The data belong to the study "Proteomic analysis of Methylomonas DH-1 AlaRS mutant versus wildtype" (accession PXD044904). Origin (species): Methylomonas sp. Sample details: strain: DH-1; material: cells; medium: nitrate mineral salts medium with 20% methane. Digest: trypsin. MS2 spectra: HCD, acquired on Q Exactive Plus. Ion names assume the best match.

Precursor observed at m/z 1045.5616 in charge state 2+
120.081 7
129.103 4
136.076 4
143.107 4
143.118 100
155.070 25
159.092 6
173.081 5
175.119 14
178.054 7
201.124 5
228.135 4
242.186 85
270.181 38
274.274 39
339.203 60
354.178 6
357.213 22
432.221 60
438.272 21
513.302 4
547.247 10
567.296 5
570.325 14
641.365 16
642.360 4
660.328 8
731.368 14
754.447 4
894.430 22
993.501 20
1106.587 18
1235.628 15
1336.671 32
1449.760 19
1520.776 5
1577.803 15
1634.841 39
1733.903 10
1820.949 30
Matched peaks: y1 = 175.119; y4 = 432.221; y5 = 547.247; y6 = 660.328; y7 = 731.368; y8 = 894.430; y9 = 993.501; y10 = 1106.587; y11 = 1235.628; y12 = 1336.671; y13 = 1449.760; y16 = 1634.841; y17 = 1733.903; y18 = 1820.949; b2 = 270.181; b3 = 357.213; b5 = 513.302; b6 = 570.325; b7 = 641.365; b8 = 754.447; b3-H2O = 339.203; b4-H2O = 438.272; a1 = 143.118; a2 = 242.186; Y immonium = 136.076
Candidate peptides:
1. [Carbamidomethyl]-IVSVGGALTEIVYALDGAER 0.70
Precursor neutral mass: 2089.109 Da